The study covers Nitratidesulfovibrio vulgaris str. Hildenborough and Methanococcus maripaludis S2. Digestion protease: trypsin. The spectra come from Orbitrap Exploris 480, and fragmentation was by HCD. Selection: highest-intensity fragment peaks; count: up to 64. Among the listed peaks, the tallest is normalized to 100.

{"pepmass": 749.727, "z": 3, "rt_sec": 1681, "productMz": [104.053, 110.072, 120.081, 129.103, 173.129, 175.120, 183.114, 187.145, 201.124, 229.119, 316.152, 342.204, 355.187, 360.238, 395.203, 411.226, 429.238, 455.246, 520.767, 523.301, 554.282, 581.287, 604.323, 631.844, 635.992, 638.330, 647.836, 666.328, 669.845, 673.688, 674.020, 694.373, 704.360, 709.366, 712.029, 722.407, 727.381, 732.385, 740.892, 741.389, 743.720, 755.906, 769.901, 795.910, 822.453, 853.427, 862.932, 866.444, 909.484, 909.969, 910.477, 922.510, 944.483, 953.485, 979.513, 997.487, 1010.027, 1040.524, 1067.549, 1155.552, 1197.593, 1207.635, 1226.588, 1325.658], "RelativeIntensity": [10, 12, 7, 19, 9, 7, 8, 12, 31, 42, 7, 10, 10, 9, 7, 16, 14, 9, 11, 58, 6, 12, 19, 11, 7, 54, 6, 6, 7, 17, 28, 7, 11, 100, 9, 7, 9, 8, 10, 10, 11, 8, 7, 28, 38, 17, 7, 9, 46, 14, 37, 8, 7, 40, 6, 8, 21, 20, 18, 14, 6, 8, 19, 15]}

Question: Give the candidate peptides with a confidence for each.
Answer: LDLSLDHKVADMSLADYGRK - 99%

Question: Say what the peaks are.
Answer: 360.238 y3; 523.301 y4; 638.330 y5; 709.366 y6; 355.187 y6++; 822.453 y7; 909.484 y8; 455.246 y8++; 1040.524 y9; 520.767 y9++; 1155.552 y10; 1226.588 y11; 1325.658 y12; 727.381 y13++; 795.910 y14++; 853.427 y15++; 909.969 y16++; 953.485 y17++; 635.992 y17+++; 1010.027 y18++; 673.688 y18+++; 1067.549 y19++; 712.029 y19+++; 229.119 b2; 342.204 b3; 429.238 b4; 922.510 b8; 1207.635 b11; 604.323 b11++; 669.845 b12++; 769.901 b14++; 862.932 b16++; 129.103 y1-H2O; 944.483 y17-H2O++; 411.226 b4-H2O; 704.360 b13-H2O++; 201.124 a2; 743.720 parent-H2O+++; 316.152 int(DLS); 104.053 imm(M); 110.072 imm(H); 674.020 y18+++ 13C